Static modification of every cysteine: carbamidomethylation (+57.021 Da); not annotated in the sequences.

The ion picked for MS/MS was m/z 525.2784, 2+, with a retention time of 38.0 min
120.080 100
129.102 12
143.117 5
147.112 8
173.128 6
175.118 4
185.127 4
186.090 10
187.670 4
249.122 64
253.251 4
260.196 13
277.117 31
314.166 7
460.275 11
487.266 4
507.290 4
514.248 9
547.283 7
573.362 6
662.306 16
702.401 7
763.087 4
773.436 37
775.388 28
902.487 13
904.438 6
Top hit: FEAEIAELK
Conf.: 99%
Theoretical neutral mass: 1048.5441 Da | Matched intensity: 72% | Backbone bonds with an ion: 7 of 8 | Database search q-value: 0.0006 | Protein match: DUF4476 domain-containing protein (CELE_R148.3, Q8ITY8) | Observed mass: 1048.542 Da
Peak labels:
  120.080 Imm-F
  249.122 a2
  773.436 y7
  277.117 b2
  902.487 y8
  260.196 y2
  129.102 y1-H2O
  460.275 y4
  147.112 y1
  702.401 y6
  573.362 y5
  185.127 int. IA

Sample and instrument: Derived from Caenorhabditis elegans. Sample details: material: embryos; treatment: heat stress (26 °C); extract: GFP-Trap immunoprecipitation. Proteolytic enzyme: trypsin. How were the spectra acquired? On Orbitrap Exploris 480, using HCD.